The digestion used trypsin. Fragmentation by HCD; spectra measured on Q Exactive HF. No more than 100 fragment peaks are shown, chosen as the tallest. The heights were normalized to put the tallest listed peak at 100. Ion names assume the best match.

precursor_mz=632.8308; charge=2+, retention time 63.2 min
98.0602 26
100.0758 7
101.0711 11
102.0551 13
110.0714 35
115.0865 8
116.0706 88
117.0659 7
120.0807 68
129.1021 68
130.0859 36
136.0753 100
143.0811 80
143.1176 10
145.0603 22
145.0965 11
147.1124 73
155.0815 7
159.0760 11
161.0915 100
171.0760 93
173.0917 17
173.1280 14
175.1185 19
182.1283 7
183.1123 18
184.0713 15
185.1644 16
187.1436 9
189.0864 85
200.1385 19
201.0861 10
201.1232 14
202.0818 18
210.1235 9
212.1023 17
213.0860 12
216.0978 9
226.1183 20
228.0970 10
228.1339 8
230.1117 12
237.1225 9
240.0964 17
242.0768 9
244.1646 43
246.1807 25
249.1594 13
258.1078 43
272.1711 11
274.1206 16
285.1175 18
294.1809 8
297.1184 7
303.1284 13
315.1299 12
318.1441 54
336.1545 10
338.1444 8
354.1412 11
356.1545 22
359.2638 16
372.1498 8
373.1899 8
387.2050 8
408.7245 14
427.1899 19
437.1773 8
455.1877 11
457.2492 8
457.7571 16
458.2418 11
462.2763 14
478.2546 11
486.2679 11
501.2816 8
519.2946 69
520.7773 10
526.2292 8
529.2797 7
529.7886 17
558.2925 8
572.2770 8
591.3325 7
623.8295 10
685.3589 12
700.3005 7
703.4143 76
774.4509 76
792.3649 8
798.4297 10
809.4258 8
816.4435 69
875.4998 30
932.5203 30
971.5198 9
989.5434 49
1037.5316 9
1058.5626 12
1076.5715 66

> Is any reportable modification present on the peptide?
Modifications to report: none.

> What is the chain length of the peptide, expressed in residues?
Residues: 14.

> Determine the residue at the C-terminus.
Lysine (K)

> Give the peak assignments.
115.0865: int AA-CO; 117.0659: int SG-CO; 129.1021: y(1)-H2O; 130.0859: y(1)-NH3; 143.0811: int AA; 145.0603: int SG; 145.0965: int TA-CO; 147.1124: y(1); 155.0815: int TA-H2O; 159.0760: int GT; 161.0915: a(2); 171.0760: b(2)-H2O; 173.0917: int TA; 184.0713: int SGG-H2O; 189.0864: b(2); 202.0818: int SGG; 212.1023: int GTA-H2O; 216.0978: int GGT; 230.1117: int GTA; 246.1807: y(2); 258.1078: b(3)-H2O; 274.1206: int LGC; 303.1284: int TSGG; 315.1299: b(4)-H2O; 359.2638: y(3); 372.1498: b(5)-H2O; 373.1899: int GCLV; 387.2050: int LGCL; 457.7571: y(10)-H2O^2; 462.2763: y(4); 486.2679: y(11)-H2O^2; 519.2946: y(5); 529.7886: y(12)-H2O^2; 623.8295: prec-H2O^2; 703.4143: y(7); 774.4509: y(8); 875.4998: y(9); 932.5203: y(10); 989.5434: y(11); 1058.5626: y(12)-H2O; 1076.5715: y(12)

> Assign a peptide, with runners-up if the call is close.
STSGGTAALGCLVK
Conf.: 99%

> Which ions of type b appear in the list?
b2.

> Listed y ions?
y1, y2, y3, y4, y5, y7, y8, y9, y10, y11 and y12.

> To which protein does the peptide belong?
Immunoglobulin gamma-1 heavy chain (P0DOX5), residues 136 to 149; number of other genes with the same peptide: 2.

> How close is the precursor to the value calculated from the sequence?
Compared with the calculated m/z (632.8319), the error amounts to -1.8 ppm.